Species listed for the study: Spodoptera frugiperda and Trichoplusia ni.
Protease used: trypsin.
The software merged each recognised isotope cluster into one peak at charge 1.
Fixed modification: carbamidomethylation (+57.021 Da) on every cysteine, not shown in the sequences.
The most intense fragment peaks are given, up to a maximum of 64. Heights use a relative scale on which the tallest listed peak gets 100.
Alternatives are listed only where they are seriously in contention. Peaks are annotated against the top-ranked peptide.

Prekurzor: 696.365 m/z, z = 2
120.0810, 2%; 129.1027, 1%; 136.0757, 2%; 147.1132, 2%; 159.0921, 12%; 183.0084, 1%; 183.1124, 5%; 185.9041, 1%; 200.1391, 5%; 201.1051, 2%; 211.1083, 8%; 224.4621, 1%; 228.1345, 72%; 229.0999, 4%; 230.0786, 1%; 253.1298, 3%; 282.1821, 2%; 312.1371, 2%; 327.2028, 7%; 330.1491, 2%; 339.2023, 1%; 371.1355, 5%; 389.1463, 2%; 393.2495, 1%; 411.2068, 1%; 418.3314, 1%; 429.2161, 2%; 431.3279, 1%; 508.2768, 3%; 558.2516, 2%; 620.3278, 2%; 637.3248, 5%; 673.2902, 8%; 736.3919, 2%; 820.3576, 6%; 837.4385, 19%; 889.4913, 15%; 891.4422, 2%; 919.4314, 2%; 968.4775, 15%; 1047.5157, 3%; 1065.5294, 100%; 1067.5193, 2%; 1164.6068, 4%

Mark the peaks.
immonium F (120.08); y1-H2O (129.10); y1 (147.11); a2 (200.14); internal PM-CO (201.11); b2-NH3 (211.11); b2 (228.13); internal PM (229.10); internal PMT-H2O (312.14); b3 (327.20); internal PMT (330.15); y3 (393.25); internal VPMT (429.22); y4 (508.28); y5 (637.32); internal PMTVED (673.29); y6 (736.39); y7 (837.44); y8 (968.48); y9-H2O (1047.52); y9 (1065.53); y10 (1164.61)

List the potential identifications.
LNVPMTVEDFVK
How sure: 99%
Could also be: none found

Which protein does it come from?
Golgi-specific brefeldin A-resistance guanine nucleotide exchange factor 1 (LOC118272124, A0A9R0DMM1, Spodoptera frugiperda), residues 824 to 835; it is shared, with other genes numbering 6.